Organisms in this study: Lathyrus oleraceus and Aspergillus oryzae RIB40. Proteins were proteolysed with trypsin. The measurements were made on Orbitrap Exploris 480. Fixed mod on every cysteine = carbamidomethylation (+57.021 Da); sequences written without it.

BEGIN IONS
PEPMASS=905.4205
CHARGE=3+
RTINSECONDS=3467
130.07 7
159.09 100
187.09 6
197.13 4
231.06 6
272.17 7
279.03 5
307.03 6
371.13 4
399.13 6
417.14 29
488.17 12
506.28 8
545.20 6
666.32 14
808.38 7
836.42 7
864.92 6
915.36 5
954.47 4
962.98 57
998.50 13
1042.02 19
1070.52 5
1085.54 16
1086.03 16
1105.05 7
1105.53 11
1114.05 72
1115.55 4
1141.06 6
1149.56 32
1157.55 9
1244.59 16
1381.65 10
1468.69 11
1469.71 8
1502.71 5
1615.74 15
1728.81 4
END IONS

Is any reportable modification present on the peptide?
No modifications to list.

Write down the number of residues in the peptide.
Length: 25 residues.

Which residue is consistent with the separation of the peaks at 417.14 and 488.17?
The difference is 71.03, which corresponds to alanine (A), residue mass 71.04.

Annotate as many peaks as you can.
159.09: imm W
197.13: internal-PV
231.06: b2+
272.17: y2+
399.13: b3-H2O+
417.14: b3+
488.17: b4+
506.28: y4+
545.20: b5+
666.32: y5+
808.38: y14++
836.42: y7+
864.92: y15++
954.47: y17-NH3++
962.98: y17++
998.50: y18++
1042.02: y19++
1070.52: y9+
1085.54: y20++
1105.05: y21-H2O++
1105.53: y21-NH3++
1114.05: y21++
1141.06: y22-NH3++
1149.56: y22++
1157.55: y10+
1244.59: y11+
1381.65: y12+
1468.69: y13+
1615.74: y14+
1728.81: y15+

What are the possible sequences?
DDWAGSSAPVIFSHSSAYAVCPHPR
Probability: 0.99
Competing matches: none found

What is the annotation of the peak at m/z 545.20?
Ion: b5+. m/z: 545.20. Corresponds to the first 5 residues (DDWAG), charge 1+.

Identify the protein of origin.
Dipeptidase (AO090023000428, Q2UHJ0, Aspergillus oryzae), residues 218 to 242.